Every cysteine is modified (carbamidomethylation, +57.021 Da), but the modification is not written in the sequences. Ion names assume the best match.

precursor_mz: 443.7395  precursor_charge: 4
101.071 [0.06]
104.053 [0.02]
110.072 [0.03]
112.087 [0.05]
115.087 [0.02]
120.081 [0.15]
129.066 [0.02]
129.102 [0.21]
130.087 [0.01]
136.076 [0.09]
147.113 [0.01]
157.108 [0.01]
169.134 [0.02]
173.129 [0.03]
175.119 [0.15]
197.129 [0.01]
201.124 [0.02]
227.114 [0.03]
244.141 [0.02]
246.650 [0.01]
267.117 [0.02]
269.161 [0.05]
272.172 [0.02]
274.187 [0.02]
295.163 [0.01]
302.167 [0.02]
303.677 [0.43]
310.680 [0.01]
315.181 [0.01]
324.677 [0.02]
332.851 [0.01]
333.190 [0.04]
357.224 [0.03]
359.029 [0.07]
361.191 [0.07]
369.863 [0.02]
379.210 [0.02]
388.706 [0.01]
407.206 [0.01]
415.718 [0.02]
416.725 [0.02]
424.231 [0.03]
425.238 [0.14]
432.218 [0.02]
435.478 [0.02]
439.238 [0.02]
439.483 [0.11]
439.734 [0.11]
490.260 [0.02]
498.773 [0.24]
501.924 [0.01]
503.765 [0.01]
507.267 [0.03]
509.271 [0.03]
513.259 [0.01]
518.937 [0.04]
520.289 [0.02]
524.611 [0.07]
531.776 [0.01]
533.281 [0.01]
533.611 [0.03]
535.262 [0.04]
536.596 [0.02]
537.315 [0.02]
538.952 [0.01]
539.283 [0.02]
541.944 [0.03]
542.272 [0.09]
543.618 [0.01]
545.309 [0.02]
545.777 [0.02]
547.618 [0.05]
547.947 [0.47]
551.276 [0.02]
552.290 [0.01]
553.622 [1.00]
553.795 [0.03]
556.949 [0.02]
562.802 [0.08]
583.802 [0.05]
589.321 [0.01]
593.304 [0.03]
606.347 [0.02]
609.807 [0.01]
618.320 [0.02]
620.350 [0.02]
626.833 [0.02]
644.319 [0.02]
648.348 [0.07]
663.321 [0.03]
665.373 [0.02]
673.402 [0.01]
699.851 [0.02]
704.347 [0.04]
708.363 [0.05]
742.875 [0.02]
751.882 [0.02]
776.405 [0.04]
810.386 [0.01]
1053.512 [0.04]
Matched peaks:
mz,ion
175.119,y1 +R
606.347,y4 +FQR
303.677,y4^2
361.191,y5^2 +D
425.238,y6^2 +K
498.773,y7^2 +F
332.851,y7^3
562.802,y8^2 +Q
626.833,y9^2 +Q
708.363,y10^2 +Y
524.611,y11^3 +R
553.622,y12^3 +S
201.124,b2 +LS
357.224,b3 +R
520.289,b4 +Y
648.348,b5 +Q
324.677,b5^2
776.405,b6 +Q
388.706,b6^2
583.802,b9^2 +FKD
533.281,b12^3 +FQR
157.108,y1-H2O
589.321,y4-NH3
295.163,y4-NH3^2
704.347,y5-NH3
416.725,y6-NH3^2
490.260,y7-NH3^2
553.795,y8-H2O^2
618.320,y9-NH3^2
699.851,y10-NH3^2
173.129,a2
620.350,a5
439.238,prec-H2O^4
439.483,prec-NH3^4
244.141,internal SR
407.206,internal SRY
535.262,internal SRYQ
101.071,imm. Q
112.087,imm. R-NH3
120.081,imm. F
136.076,imm. Y
439.734,prec-NH3^4 13C
Proposed sequence: LSRYQQFKDFQRR (prob. 99%)
Modifications: none; Chemical formula: C79H122N26O21; Precursor mass error: +0.6 ppm; Bonds covered: 10 of 12; Neutral mass: 1770.929 Da; Residues the ladder does not order: F10-R12

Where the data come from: The sample was taken from Homo sapiens. Sample details: strain: K562; material: nuclear fraction; extract: total protein; method: nanoLC-MS/MS Q Exactive Plus, data-dependent; fraction: unfractionated. Digestion was done with trypsin. The method of fragmentation was HCD.